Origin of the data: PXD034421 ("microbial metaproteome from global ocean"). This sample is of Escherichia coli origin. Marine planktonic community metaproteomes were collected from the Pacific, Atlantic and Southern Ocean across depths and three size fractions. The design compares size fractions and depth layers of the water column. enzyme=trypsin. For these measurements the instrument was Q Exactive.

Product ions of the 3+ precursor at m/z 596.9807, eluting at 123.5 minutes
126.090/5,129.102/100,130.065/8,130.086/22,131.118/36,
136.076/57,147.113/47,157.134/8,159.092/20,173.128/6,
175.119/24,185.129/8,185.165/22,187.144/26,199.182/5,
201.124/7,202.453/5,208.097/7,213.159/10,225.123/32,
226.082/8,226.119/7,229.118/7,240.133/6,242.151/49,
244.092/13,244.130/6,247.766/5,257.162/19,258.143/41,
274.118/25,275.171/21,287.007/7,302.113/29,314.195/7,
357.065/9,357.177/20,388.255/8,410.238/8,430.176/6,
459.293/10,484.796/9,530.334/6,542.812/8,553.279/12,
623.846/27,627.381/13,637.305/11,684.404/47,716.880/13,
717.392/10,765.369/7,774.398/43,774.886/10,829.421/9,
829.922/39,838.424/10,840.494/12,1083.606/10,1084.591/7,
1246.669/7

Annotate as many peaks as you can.
129.102 y1-H2O, 130.086 y1-NH3, 136.076 Imm-Y, 147.113 y1, 157.134 int. AI-CO, 159.092 Imm-W, 185.129 int. AI, 225.123 b2-NH3, 226.119 int. GPA, 240.133 int. PAA, 242.151 b2, 244.092 int. QD, 244.130 int. DK, 257.162 y2-H2O, 258.143 y2-NH3, 274.118 int. DW-CO, 275.171 y2, 302.113 int. DW, 314.195 y6++, 357.177 b3, 388.255 y3, 459.293 y4, 484.796 y9++, 530.334 y5, 623.846 y11++, 627.381 y6, 684.404 y7, 716.880 y12++, 774.398 y13++, 829.421 y14-H2O++, 829.922 y14-NH3++, 838.424 y14++, 840.494 y8, 1083.606 y10, 1246.669 y11

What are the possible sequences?
1. IQDWYDKK(fo)GPAAIQK | 0.90

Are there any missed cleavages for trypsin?
The missed-cleavage count is 1, with no cut after K7.

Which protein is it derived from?
Keratin, type I cytoskeletal 9 (KRT9, P35527, Homo sapiens), residues 185 to 199.

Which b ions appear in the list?
b2 and b3.